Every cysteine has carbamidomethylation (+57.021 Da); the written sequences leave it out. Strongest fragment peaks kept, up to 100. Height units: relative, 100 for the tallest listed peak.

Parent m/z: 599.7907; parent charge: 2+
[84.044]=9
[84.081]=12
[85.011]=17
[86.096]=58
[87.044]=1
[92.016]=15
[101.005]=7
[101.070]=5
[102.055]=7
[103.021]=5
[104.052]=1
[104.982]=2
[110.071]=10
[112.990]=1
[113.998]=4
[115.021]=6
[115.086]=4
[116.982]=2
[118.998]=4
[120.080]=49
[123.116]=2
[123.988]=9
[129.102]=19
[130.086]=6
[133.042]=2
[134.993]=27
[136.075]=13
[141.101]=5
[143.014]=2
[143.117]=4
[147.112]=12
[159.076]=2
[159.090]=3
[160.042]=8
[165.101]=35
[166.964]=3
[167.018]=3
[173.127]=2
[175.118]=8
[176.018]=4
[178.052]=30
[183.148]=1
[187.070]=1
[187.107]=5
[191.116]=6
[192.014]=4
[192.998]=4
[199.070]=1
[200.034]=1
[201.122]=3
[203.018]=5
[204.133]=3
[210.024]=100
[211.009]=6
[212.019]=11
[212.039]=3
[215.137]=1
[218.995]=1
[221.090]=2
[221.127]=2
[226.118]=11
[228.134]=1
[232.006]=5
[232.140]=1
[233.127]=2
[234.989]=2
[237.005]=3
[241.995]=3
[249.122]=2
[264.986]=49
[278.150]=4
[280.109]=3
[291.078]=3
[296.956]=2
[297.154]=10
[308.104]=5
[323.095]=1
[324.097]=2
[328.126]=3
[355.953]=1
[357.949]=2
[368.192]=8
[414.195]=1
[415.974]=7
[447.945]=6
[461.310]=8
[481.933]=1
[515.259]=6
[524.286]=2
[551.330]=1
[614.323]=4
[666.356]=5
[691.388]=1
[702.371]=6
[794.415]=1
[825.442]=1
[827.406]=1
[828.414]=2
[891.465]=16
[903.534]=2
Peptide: FCPQAAFVMK, probability 90%
Molecular formula: C55H83N13O13S2 | Mass error: -0.5 ppm | Backbone bonds with an ion: 6 of 9 | Protein match: Beta-1,3-galactosyltransferase 5 (B3GALT5, Q9Y2C3) | Taxon: Homo sapiens
Annotation: y1 +K 147.112, y2 +M 278.150, y4 +FV 524.286, y6 +AA 666.356, y7 +Q 794.415, y8 +P 891.465, b2 +FC 308.104, y1-H2O 129.102, y1-NH3 130.086, a2 280.109, immonium Q-NH3 84.044, immonium K-NH3 84.081, immonium Q 101.070, immonium M 104.052, immonium F 120.080, immonium C(cam) 133.042

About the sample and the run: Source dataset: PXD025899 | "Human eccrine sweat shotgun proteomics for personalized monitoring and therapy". Taxonomy: Homo sapiens. Enzymatic digestion was performed using trypsin. Instrument | Q Exactive Plus. The software merged each recognised isotope cluster into one peak at charge 1.